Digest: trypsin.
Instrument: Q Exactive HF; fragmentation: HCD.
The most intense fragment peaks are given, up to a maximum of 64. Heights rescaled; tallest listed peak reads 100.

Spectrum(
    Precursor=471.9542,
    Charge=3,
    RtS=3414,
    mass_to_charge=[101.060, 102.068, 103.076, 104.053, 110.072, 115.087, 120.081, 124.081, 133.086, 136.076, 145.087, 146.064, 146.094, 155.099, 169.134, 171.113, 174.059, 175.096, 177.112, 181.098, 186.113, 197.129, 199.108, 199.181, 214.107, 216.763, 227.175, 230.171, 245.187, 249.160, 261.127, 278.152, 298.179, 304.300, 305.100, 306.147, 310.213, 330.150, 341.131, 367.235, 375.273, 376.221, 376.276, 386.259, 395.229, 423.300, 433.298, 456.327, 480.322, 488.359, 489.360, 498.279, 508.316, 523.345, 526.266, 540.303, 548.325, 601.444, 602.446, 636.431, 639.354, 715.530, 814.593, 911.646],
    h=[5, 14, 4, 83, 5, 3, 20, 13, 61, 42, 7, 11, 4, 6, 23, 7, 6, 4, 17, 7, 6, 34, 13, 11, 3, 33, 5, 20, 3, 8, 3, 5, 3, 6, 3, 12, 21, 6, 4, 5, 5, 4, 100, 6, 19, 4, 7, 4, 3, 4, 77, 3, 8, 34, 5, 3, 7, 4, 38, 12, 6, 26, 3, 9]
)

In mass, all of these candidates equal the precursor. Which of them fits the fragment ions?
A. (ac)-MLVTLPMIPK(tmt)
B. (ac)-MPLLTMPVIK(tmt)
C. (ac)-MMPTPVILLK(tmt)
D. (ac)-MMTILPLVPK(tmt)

Select C ((ac)-MMPTPVILLK(tmt)). Count the b and y ions that match: 2 for A, 4 for B, 10 for C and 3 for D.

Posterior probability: 0.99
Annotation: 104.053 -> Imm-M; 146.064 -> a1; 174.059 -> b1; 230.171 -> intact tag; 245.187 -> y2++; 298.179 -> internal TPV; 305.100 -> b2; 310.213 -> internal PVI; 330.150 -> internal MPT; 376.276 -> y1; 395.229 -> internal PTPV; 423.300 -> internal PVIL; 456.327 -> y6++; 489.360 -> y2; 508.316 -> internal PTPVI; 602.446 -> y3; 715.530 -> y4; 814.593 -> y5; 911.646 -> y6